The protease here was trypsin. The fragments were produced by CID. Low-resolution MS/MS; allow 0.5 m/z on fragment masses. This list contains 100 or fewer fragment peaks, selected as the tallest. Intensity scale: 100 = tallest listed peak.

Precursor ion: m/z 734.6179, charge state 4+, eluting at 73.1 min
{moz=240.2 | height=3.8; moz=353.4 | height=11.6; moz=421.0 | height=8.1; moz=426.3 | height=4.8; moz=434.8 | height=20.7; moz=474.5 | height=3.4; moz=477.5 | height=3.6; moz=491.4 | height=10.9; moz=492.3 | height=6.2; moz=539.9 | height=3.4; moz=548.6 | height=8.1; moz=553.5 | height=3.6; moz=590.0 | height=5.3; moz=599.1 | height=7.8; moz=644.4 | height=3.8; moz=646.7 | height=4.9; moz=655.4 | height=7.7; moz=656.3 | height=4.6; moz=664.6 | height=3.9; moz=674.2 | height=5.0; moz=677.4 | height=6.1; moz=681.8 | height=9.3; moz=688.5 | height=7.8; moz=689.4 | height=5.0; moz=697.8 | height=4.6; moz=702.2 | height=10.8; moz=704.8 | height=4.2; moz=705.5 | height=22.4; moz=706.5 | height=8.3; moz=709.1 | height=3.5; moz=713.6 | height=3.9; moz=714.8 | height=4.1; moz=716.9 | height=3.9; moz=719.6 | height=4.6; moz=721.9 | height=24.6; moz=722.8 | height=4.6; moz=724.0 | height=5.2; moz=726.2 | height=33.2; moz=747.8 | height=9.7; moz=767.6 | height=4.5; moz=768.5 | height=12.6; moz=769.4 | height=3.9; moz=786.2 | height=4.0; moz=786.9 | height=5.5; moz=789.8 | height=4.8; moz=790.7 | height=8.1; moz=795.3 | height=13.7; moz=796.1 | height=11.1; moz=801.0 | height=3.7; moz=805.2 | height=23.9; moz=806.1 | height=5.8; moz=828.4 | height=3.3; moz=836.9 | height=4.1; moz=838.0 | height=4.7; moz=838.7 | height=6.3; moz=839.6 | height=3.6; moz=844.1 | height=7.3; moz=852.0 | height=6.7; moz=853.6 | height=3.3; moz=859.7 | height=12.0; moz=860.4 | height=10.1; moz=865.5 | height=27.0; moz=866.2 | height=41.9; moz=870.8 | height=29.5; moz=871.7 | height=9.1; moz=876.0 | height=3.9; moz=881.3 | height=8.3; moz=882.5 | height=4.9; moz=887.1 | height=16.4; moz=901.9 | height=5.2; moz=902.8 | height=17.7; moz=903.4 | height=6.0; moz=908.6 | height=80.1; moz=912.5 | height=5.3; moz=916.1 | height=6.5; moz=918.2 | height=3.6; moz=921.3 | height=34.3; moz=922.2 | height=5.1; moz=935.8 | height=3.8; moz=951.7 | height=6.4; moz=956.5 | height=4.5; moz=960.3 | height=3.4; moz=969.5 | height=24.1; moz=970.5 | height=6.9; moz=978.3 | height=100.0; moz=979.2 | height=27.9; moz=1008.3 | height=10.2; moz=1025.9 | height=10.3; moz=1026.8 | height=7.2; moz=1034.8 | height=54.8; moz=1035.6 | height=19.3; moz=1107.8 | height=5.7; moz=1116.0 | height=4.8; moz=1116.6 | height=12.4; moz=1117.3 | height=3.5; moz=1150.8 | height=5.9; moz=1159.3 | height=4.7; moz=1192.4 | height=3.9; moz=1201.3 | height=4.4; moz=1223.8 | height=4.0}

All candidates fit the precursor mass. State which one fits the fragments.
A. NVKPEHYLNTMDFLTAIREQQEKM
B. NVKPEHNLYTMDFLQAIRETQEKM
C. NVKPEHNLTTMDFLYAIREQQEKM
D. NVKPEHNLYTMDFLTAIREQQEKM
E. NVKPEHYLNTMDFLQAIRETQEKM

Candidate E: NVKPEHYLNTMDFLQAIRETQEKM.

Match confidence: very high, 99%
Assigned peaks: b6^2 = 353.4, b7^2 = 434.8, b8^2 = 491.4, b9^2 = 548.6, b6-NH3 = 688.5, b6 = 705.5, b6 isotope = 706.5, b12^2 = 721.9, y12^2 = 747.8, y13^2 = 805.2, y21^3 = 865.5, y14^2 = 870.8, b22^3 = 887.1, y22^3 = 908.6, b15^2 = 916.1, y15^2 = 921.3, b16^2 = 951.7, y16^2 = 978.3, b17^2 = 1008.3, y17-H2O^2 = 1025.9, y17^2 or y8 = 1034.8, b19^2 = 1150.8